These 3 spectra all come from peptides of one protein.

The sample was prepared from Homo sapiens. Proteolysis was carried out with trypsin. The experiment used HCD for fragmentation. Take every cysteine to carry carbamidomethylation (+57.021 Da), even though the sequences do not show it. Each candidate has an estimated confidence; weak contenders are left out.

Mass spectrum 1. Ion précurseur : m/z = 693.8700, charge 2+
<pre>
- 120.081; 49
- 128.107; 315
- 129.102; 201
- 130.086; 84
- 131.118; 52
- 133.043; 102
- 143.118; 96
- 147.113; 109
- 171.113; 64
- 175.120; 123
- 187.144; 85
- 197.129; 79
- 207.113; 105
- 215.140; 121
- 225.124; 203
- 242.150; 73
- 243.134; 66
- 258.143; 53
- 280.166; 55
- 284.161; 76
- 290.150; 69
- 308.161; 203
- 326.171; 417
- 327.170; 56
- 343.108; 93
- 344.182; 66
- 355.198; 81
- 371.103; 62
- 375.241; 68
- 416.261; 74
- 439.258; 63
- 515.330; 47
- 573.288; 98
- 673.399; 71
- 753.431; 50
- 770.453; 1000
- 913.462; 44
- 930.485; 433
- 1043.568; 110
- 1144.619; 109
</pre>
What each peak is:
175.120 y1
416.261 y3
515.330 y4
673.399 y6
770.453 y7
930.485 y8
1043.568 y9
1144.619 y10
243.134 b2
344.182 b3
753.431 y7-NH3
913.462 y8-NH3
225.124 b2-H2O
326.171 b3-H2O
439.258 b4-H2O
128.107 a1
215.140 a2
143.118 int. AV-CO
171.113 int. AV
242.150 int. LQ
258.143 int. SAV
355.198 int. PSAV
133.043 immonium C(cam)
Sequences that fit:
1. [+42.0106]-LSTLCPSAVLQR, 90%

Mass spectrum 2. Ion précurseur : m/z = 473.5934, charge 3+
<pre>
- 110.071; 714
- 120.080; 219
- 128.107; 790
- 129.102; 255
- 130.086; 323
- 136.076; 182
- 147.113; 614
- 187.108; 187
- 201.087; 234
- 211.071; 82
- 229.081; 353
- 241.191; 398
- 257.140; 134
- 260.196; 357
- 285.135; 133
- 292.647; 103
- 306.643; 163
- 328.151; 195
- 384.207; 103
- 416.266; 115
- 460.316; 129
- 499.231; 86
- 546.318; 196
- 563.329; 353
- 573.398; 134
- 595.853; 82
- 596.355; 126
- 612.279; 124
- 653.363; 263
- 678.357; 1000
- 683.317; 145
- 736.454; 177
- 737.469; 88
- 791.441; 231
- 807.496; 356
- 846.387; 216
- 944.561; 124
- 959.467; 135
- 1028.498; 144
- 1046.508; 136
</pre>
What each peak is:
147.113 y1
260.196 y2
460.316 y4
573.398 y5
736.454 y6
807.496 y7
944.561 y8
546.318 y9²⁺
595.853 y10²⁺
653.363 y11²⁺
229.081 b2
328.151 b3
612.279 b5
306.643 b5²⁺
683.317 b6
846.387 b7
959.467 b8
1046.508 b9
129.102 y1-H2O
130.086 y1-NH3
211.071 b2-H2O
1028.498 b9-H2O
201.087 a2
257.140 int. FH-CO
285.135 int. FH
384.207 int. VFH
499.231 int. DVFH
110.071 immonium H
120.080 immonium F
136.076 immonium Y
Sequences that fit:
1. [+42.0106]-ADVFHAYLSLLK, 99%

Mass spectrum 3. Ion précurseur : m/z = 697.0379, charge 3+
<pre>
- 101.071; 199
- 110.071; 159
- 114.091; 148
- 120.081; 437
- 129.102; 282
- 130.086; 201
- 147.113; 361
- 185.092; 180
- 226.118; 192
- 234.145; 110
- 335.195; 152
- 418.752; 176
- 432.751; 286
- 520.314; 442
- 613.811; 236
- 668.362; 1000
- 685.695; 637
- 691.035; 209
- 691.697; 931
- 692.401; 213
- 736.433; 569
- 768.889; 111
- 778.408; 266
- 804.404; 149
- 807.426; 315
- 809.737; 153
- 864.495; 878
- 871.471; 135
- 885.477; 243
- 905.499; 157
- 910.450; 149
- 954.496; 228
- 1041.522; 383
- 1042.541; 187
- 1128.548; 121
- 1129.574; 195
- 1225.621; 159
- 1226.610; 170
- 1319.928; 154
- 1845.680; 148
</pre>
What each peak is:
147.113 y1
520.314 y4
692.401 y6
807.426 y7
954.496 y8
1041.522 y9
1128.548 y10
1225.621 y11
736.433 b6
864.495 b7
432.751 b7²⁺
129.102 y1-H2O
130.086 y1-NH3
114.091 a1
691.035 precursor-H2O³⁺
185.092 int. PS
226.118 int. QP
101.071 immonium Q
120.081 immonium F
Sequences that fit:
1. [+42.0106]-VIRPLDQPSSFDATPYIK, 99%

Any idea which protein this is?
Cullin-associated NEDD8-dissociated protein 1 (CAND1, Q86VP6).

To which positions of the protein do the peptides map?
ADVFHAYLSLLK (392-403), VIRPLDQPSSFDATPYIK (549-566), LSTLCPSAVLQR (1130-1141).

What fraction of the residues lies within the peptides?
Of the 1230 residues in the protein, the peptides cover 42, or 3%.